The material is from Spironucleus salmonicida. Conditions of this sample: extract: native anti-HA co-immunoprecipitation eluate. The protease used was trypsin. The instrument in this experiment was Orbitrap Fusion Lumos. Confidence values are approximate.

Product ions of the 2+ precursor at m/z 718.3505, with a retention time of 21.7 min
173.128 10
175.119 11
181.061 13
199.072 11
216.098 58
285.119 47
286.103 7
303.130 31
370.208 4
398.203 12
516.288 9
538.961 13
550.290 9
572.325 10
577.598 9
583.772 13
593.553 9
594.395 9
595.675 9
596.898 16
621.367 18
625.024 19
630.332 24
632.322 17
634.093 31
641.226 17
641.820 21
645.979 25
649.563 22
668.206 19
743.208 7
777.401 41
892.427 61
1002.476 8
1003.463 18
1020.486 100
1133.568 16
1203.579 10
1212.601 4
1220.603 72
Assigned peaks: {"y(8)": 1020.486, "y(10)": 1220.603, "y(7)": 892.427, "b(2)": 216.098, "b(3)-H2O": 285.119, "y(6)": 777.401, "b(3)": 303.130, "y(5)": 630.332, "y(8)-NH3": 1003.463, "y(9)": 1133.568, "b(4)-H2O": 398.203, "y(1)": 175.119, "b(2)-NH3": 199.072, "y(10)-NH3": 1203.579, "y(4)": 516.288, "y(8)-H2O": 1002.476, "b(3)-NH3": 286.103}
Best match: SQSIQDFNNNLR (confidence 99%)
Calculated mass: 1434.6852 Da
Precursor mass error: +0.9 ppm
Share of listed intensity explained: 62%
Backbone bonds with an ion: 8 of 11
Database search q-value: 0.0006
Neutral mass: 1434.686 Da
Order not fixed by the main ion series: S1-Q2, N9-L11